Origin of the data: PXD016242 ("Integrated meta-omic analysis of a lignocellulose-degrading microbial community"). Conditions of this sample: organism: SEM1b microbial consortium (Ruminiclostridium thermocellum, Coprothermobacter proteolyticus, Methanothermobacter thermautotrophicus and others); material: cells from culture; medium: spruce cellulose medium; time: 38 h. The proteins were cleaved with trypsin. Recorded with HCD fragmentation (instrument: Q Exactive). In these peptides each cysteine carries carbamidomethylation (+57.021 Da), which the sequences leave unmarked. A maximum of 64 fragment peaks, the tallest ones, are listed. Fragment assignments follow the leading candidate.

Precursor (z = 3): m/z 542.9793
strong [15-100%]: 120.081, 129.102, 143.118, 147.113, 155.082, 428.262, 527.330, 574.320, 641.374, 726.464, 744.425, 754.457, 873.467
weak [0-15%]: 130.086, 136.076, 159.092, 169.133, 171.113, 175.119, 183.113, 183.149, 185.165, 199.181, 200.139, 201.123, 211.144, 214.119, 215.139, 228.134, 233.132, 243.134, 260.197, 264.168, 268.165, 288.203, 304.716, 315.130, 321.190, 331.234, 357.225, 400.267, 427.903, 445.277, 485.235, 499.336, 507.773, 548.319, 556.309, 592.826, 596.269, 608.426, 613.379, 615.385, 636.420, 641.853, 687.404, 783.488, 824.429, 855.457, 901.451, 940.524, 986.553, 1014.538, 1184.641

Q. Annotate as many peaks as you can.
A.
147.113	y1
260.197	y2
331.234	y3
445.277	y4
574.320	y5
687.404	y6
744.425	y7
873.467	y8
986.553	y9
357.225	b3
428.262	b4
527.330	b5
264.168	b5^2+
641.374	b6
321.190	b6^2+
754.457	b7
940.524	b9
129.102	y1-H2O
130.086	y1-NH3
556.309	y5-H2O
855.457	y8-H2O
400.267	a4
499.336	a5
613.379	a6
726.464	a7
143.118	int(VA-CO)
171.113	int(VA)
183.113	int(TV-H2O)
200.139	int(NL-CO)
201.123	int(TV)
214.119	int(VN)
215.139	int(LE-CO)
228.134	int(NL)
243.134	int(LE)
315.130	int(ENA)

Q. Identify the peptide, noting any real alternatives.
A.
#1 RTVAVNLEGIENALK - 99%
Apparently also in the isolation window: VGIRPIFTPGIIERPGWEK (4+), giving b6 636.420, b7 783.488, y7 901.451, y8 1014.538, y10 1184.641